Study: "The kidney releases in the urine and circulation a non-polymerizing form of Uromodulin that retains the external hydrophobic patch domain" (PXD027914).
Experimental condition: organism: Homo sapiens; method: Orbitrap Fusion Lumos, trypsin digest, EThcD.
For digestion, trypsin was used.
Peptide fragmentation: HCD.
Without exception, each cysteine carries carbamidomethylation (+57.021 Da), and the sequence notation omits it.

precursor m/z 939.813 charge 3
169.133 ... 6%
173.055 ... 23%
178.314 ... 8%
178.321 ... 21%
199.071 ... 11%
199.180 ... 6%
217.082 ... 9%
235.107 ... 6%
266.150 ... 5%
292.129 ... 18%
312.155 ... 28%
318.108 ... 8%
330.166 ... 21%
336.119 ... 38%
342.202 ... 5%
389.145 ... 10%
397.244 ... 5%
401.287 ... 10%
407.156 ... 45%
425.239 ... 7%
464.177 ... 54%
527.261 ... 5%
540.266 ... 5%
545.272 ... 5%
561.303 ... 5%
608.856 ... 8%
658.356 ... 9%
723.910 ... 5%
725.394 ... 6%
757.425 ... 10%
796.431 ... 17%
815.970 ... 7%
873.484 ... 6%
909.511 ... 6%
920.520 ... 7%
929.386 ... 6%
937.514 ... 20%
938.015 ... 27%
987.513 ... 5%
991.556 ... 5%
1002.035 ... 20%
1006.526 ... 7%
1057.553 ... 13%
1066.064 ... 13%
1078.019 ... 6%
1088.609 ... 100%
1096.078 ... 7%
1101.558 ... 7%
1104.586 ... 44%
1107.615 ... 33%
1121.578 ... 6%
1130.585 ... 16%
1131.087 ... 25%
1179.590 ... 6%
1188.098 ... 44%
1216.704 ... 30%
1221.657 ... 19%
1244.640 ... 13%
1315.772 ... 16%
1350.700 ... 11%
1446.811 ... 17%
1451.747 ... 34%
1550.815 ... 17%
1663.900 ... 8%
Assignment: ESLLDEQEGADALMVKPAGAYLDIIR
ID confidence: near certain
Not ruled out: none close
Modified residues: none
Monoisotopic mass: 2816.4266 Da
Matched intensity: 51%
Bonds covered: 16 of 25
Measured neutral mass: 2816.417 Da
Fragment ions: 401.29 -> y3 | 920.52 -> y8 | 991.56 -> y9 | 1088.61 -> y10 | 1216.70 -> y11 | 608.86 -> y11++ | 1315.77 -> y12 | 1446.81 -> y13 | 723.91 -> y13++ | 815.97 -> y15++ | 873.48 -> y16++ | 937.51 -> y18++ | 1002.04 -> y19++ | 1066.06 -> y20++ | 1130.59 -> y21++ | 1188.10 -> y22++ | 1244.64 -> y23++ | 217.08 -> b2 | 330.17 -> b3 | 1057.55 -> y20-NH3++ | 1121.58 -> y21-H2O++ | 1179.59 -> y22-NH3++ | 199.07 -> b2-H2O | 312.16 -> b3-H2O | 425.24 -> b4-H2O | 540.27 -> b5-H2O | 235.11 -> internal AY | 292.13 -> internal GAY | 342.20 -> internal LLD | 938.02 -> y18++ M+1 | 1131.09 -> y21++ M+1